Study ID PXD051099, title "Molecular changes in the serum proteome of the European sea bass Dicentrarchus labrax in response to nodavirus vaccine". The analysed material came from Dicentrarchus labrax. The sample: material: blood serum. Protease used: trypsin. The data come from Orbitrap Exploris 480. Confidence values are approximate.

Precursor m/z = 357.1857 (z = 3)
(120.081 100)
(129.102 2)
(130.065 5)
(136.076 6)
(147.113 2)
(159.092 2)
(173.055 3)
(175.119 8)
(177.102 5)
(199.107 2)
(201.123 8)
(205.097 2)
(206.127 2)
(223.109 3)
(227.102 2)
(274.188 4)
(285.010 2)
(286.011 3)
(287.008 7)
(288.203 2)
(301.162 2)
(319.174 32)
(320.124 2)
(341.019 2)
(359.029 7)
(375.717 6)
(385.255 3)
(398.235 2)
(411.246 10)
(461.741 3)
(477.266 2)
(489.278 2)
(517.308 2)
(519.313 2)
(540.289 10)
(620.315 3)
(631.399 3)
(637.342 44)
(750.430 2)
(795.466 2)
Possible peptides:
  FGDLPEHVR (99%)
PTMs: none | Molecular formula: C48H72N14O14 | Monoisotopic mass: 1068.5352 Da | Precursor mass error: +0.0 ppm | Intensity explained: 77% | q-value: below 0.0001 | Protein: C3/C5 convertase (LOC127363596, A0A8C4EH92) | Position in protein: 534-542 | Precursor neutral mass: 1068.535 Da
Peak labels: Imm-F = 120.081, int(GD) = 173.055, y1 = 175.119, a2 = 177.102, int(PE-CO) = 199.107, b2 = 205.097, y3++ = 206.127, int(PE) = 227.102, y2 = 274.188, y5++ = 319.174, b3 = 320.124, y6++ = 375.717, y3 = 411.246, y8++ = 461.741, y4 = 540.289, y5-NH3 = 620.315, y5 = 637.342, y6 = 750.430